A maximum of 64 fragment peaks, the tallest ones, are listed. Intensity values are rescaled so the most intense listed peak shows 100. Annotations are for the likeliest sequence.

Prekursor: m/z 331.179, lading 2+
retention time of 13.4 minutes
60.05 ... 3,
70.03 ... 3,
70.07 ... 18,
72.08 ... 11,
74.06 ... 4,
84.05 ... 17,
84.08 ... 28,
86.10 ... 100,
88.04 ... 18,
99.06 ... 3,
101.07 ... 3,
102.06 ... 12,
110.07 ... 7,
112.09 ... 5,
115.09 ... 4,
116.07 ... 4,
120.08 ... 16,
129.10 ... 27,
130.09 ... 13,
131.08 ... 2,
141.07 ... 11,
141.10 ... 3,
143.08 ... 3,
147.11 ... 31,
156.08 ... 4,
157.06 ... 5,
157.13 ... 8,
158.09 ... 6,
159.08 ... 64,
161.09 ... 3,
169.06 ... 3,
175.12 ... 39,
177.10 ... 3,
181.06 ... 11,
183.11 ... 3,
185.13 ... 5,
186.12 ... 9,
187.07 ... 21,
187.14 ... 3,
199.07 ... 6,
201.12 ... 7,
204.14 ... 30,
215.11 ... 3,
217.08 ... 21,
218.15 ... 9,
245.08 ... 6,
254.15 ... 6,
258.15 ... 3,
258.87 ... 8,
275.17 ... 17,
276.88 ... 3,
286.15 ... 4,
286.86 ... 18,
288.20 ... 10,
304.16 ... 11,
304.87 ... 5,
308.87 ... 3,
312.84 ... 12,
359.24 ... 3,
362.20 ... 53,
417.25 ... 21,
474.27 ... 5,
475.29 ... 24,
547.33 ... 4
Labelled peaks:
86.10 imm. L/I
159.08 a2+
362.20 y4+
147.11 y1+
204.14 y2+
84.08 imm. K-NH3
129.10 y1-H2O+
475.29 y5+
187.07 b2+
88.04 a1+
275.17 y3+
130.09 y1-NH3+
186.12 y2-H2O+
157.13 int AI-CO
201.12 int IS
185.13 int AI
169.06 b2-H2O+
60.05 imm. S
183.11 int IS-H2O
258.15 y3-NH3+
Sequences that fit:
* DAISAGK (0.98)
Modifications: none; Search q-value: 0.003

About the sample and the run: The sample was prepared from Homo sapiens. Recorded for this sample: time: 7 h; method: label-free. The peptides come from proteins digested with trypsin. Spectra were acquired by HCD fragmentation.